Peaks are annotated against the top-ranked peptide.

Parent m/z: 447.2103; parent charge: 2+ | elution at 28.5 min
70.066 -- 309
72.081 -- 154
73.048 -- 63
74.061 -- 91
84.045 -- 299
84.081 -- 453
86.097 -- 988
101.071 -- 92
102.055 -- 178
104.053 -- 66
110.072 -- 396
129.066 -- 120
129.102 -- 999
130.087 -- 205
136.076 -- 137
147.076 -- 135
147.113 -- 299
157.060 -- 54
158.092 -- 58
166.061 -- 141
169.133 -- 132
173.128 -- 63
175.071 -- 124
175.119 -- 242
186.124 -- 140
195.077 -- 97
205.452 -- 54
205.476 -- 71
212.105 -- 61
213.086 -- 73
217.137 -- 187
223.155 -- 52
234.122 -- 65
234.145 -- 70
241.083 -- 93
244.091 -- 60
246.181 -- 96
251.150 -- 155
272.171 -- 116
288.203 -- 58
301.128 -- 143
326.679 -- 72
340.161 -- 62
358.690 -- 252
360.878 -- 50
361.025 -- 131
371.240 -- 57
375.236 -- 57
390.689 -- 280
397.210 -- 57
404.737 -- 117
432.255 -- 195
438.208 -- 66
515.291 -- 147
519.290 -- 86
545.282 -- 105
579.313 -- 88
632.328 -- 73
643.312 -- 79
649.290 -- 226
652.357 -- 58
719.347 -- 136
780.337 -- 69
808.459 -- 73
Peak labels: 175.12 [y1 +R], 272.17 [y2 +P], 371.24 [y3 +V], 545.28 [y4 +C(pam)], 719.35 [y6 +SS], 175.07 [b2 +SS], 158.09 [y1-17], 157.06 [b2-18], 244.09 [b3-18], 147.08 [a2], 438.21 [prec-18(2+)], 70.07 [imm. P], 72.08 [imm. V]
Top candidate: SSSSC(pam)VPR (0.75)

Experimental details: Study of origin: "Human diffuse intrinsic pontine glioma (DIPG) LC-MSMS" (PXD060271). The sample originates from Homo sapiens. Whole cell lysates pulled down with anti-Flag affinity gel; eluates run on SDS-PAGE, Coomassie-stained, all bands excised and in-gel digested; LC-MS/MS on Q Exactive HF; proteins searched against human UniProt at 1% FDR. Sample conditions: material: cells; extract: anti-Flag immunoprecipitation. Protein digestion was performed with trypsin. Acquisition details: instrument Q Exactive HF, fragmentation HCD.